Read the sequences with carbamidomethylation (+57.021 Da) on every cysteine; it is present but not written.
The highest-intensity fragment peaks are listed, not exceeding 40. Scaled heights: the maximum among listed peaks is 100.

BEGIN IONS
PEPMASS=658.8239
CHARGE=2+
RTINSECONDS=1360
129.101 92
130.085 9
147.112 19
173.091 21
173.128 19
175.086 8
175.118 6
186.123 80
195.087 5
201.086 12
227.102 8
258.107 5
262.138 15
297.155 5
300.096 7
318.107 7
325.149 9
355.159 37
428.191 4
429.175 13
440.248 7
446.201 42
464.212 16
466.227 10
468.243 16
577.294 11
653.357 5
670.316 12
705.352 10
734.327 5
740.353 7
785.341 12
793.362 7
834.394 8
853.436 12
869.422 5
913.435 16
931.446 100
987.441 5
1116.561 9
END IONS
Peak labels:
m/z 147.112: y1
m/z 262.138: y2
m/z 464.212: y3
m/z 577.294: y4
m/z 705.352: y5
m/z 834.394: y6
m/z 931.446: y7
m/z 466.227: y7(2+)
m/z 1116.561: y9
m/z 201.086: b2
m/z 258.107: b3
m/z 740.353: b7
m/z 853.436: b8
m/z 129.101: y1-H2O
m/z 130.085: y1-NH3
m/z 446.201: y3-H2O
m/z 913.435: y7-H2O
m/z 173.091: a2
m/z 186.123: int GK
m/z 227.102: int PE
m/z 318.107: int W[Oxidation]D
m/z 355.159: int PEQ
m/z 468.243: int PEQI
m/z 670.316: int PEQIW[Oxidation]
m/z 785.341: int PEQIW[Oxidation]D
Best hit: AEGKPEQIW[Oxidation]DK [very likely]
Modified residues: oxidation on W9; Monoisotopic mass: 1315.6408 Da; Error: -5.8 ppm; Bonds covered: 9 of 10; Protein match: Elongation factor Ts (tsf, A5FJI4); Protein positions: 255-265; Species: Flavobacterium johnsoniae; Precursor neutral mass: 1315.633 Da

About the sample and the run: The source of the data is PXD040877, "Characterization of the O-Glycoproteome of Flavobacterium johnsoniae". Biological source: Flavobacterium johnsoniae UW101. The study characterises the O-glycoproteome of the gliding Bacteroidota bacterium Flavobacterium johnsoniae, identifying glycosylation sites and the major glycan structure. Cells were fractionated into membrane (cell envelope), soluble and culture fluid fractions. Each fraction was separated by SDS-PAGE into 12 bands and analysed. The sample: strain: UW101; material: soluble fraction; extract: SDS-PAGE gel bands, trypsin digest. Proteolysis was carried out with trypsin. The instrument was Orbitrap Fusion Lumos.